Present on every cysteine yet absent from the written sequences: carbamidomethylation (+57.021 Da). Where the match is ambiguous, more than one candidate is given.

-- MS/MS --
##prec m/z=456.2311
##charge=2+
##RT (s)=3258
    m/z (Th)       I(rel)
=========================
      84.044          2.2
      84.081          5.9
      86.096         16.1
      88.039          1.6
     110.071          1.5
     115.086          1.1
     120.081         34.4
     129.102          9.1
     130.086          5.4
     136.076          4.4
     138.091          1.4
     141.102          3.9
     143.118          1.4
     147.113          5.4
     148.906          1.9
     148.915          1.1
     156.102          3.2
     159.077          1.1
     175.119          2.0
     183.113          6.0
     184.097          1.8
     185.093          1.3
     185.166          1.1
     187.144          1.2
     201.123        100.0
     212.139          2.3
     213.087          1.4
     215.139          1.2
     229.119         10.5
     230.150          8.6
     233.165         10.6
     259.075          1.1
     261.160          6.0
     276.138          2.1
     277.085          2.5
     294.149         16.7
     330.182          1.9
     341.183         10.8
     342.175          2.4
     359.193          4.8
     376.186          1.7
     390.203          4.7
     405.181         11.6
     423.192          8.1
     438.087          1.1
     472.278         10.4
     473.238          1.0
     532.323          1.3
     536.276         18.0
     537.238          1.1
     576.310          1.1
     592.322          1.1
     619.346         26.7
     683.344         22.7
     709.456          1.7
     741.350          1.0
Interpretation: DLFLEM[Oxidation]K
Match confidence: firm
Modified residues: oxidation on M6
Formula: C41H66N8O13S
Monoisotopic mass: 910.4470 Da
Mass error: +0.7 ppm
Explained intensity: 85%
Bonds covered: 5 of 6
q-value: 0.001
Precursor neutral mass: 910.448 Da
Fragment ions: y1 147.113; y2 294.149; y3 423.192; y4 536.276; y5 683.344; y5^2 342.175; b2 229.119; b3 376.186; y1-H2O 129.102; y1-NH3 130.086; y2-CH4SO 230.150; y2-H2O 276.138; y3-CH4SO 359.193; y3-H2O 405.181; y4-CH4SO 472.278; y5-CH4SO 619.346; y6-NH3^2 390.203; a1 88.039; a2 201.123; internal LF-CO 233.165; internal EM[Oxidation]-H2O 259.075; internal LF 261.160; internal EM[Oxidation] 277.085; internal FLEM[Oxidation] 537.238; immonium E-H2O 84.044; immonium K-NH3 84.081; immonium L/I 86.096; immonium F 120.081

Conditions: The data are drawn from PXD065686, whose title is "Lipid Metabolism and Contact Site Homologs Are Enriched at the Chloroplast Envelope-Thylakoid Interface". Taxonomy: Lathyrus oleraceus. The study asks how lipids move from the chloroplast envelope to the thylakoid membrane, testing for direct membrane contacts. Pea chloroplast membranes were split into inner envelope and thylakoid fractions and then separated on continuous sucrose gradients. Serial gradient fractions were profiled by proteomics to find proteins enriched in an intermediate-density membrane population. The sample: material: chloroplast membrane fraction; extract: sucrose gradient membrane fraction, in-gel tryptic digest. Enzymatic digestion was performed using trypsin. Data acquired on Orbitrap Eclipse.